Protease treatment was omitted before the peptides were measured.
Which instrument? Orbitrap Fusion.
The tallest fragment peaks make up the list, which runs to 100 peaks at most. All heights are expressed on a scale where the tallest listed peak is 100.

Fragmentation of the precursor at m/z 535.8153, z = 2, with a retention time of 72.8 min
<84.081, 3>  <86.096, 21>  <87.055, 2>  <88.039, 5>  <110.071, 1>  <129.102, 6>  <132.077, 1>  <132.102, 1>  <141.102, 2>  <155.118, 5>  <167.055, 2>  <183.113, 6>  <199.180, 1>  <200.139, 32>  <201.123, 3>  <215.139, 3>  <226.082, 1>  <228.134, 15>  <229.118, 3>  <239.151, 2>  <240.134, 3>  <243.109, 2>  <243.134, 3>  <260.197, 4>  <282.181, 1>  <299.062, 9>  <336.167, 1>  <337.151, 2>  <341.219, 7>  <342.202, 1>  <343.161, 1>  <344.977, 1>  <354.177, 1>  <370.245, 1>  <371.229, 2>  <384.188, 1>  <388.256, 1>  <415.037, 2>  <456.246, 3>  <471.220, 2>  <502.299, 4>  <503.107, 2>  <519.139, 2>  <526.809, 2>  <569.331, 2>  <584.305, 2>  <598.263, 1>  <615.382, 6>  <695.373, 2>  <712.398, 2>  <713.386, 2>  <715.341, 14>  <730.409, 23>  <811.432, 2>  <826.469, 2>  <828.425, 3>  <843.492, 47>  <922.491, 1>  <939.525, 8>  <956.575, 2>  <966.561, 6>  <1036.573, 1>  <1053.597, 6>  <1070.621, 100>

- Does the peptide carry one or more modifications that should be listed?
  None.

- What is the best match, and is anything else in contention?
  NLLDLNQKL
Chance of being right: 99%

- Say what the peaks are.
  84.08 (imm. K-17), 86.10 (imm. L/I), 87.06 (a1), 88.04 (imm. D), 132.10 (y1), 200.14 (a2), 201.12 (LD-28 internal), 228.13 (b2), 229.12 (LD internal), 243.11 (NQ internal), 260.20 (y2), 341.22 (b3), 342.20 (LLD internal), 343.16 (DLN internal), 370.25 (y3-18), 371.23 (y3-17), 388.26 (y3), 456.25 (b4), 471.22 (DLNQ internal), 502.30 (y4), 526.81 (prec-18^2+), 569.33 (b5), 615.38 (y5), 712.40 (y6-18), 713.39 (y6-17), 730.41 (y6), 811.43 (b7), 826.47 (y7-17), 843.49 (y7), 939.53 (b8), 956.58 (y8), 1070.62 (prec)

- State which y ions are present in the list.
  y1, y2, y3, y4, y5, y6, y7 and y8.